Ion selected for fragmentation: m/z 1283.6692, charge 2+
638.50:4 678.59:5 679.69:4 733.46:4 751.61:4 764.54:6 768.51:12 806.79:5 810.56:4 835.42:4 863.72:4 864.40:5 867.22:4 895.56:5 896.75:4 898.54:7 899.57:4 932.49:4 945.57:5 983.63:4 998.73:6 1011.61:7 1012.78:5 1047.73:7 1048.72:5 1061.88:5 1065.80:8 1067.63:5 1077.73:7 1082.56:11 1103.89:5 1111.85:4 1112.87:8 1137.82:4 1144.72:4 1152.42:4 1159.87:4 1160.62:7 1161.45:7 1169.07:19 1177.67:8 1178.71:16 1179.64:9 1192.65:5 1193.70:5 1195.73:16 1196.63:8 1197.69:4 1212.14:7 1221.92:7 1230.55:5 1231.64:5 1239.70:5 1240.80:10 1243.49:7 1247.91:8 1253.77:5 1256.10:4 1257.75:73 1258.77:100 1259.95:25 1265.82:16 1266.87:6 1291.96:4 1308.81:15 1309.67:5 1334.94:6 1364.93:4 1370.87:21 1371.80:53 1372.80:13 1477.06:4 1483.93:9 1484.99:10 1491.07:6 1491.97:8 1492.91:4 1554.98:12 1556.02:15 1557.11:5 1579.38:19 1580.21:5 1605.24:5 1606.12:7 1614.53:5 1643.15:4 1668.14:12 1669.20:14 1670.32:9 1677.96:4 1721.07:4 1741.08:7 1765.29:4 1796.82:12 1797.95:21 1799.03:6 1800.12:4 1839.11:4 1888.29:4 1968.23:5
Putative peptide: AGGNQNADGILAIIPTN(+0.98)GSAEEVIIK, 0.70; else something unlisted, 0.30
Assignments: b9-NH3 768.51 | b10 898.54 | b10 M+1 899.57 | y9 945.57 | a11 983.63 | b11 1011.61 | b11 M+1 1012.78 | b12 1082.56 | y11-NH3 1144.72 | b13-H2O 1177.67 | b13-NH3 1178.71 | b13-NH3 M+1 1179.64 | b13 1195.73 | b13 M+1 1196.63 | y12-H2O 1240.80 | y12 1258.77 | y12 M+1 1259.95 | b14 1308.81 | b14 M+1 1309.67 | y13 1371.80 | y13 M+1 1372.80 | y14 1484.99 | y15 1556.02 | y15 M+1 1557.11 | y16 1669.20 | y16 M+1 1670.32 | y18 1839.11

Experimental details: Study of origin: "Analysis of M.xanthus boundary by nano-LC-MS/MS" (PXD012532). The analysed material came from Myxococcus xanthus DK 1622. The sample: strain: DK1622; material: colony cells from interaction zone; medium: CTT agar (1.5%); pairing: wild type with wild type (non-boundary); genotype: wild type. The peptides come from proteins digested with trypsin. The peptide ions were fragmented by CID; the mass spectrometer was LTQ Orbitrap Velos. Fragment masses are of low resolution, good to about 0.5 m/z.